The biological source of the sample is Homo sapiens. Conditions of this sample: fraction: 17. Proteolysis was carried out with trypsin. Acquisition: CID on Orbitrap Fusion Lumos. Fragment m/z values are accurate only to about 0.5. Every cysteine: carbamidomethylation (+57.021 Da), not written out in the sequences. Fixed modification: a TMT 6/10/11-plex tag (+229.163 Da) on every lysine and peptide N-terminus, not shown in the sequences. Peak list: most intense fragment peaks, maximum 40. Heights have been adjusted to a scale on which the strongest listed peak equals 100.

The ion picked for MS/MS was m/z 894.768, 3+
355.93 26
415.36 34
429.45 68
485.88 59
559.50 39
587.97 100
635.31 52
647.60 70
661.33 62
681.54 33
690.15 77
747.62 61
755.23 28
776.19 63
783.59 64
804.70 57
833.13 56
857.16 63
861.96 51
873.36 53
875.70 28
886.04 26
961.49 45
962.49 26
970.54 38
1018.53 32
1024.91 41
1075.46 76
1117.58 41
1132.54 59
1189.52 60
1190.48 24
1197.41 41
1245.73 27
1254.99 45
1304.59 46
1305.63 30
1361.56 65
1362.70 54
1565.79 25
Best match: ANHSAFLFGFGDGGGGPTQTMLDR
Estimated probability: 0.99
Other contenders: none
Molecular formula: C115[13C]4H177N32[15N]O36S | Matched intensity: 88% | Backbone bonds with an ion: 16 of 23 | From protein: Alpha-mannosidase 2C1 (MAN2C1, Q9NTJ4) | Residues: 452-475 | Taxon: Homo sapiens | Precursor neutral mass: 2681.282 Da | Residues whose order the peaks leave open: A1-N2, H3-A5, P17-Q19, T20-L22
Peak assignments: 587.97 b9^2; 690.15 b11^2; 1075.46 y10; 429.45 b6^2; 1361.56 y14; 783.59 y16^2; 776.19 b13^2; 857.16 y17^2; 661.33 b10^2; 747.62 b12^2; 1189.52 y12; 485.88 b7^2; 1132.54 y11; 804.70 b14^2; 833.13 b15^2; 1362.70 y14 iso1; 635.31 y5; 1304.59 y13; 961.49 y8; 1254.99 b23^2; 1117.58 b8; 1024.91 b19^2; 1197.41 b22^2; 559.50 b8^2; 970.54 b7; 415.36 b2; 681.54 y14^2; 1018.53 y9; 1305.63 y13 iso1; 755.23 y15^2; 1245.73 b23-H2O^2; 962.49 y8 iso1; 355.93 b5^2; 1565.79 y16; 1190.48 y12 iso1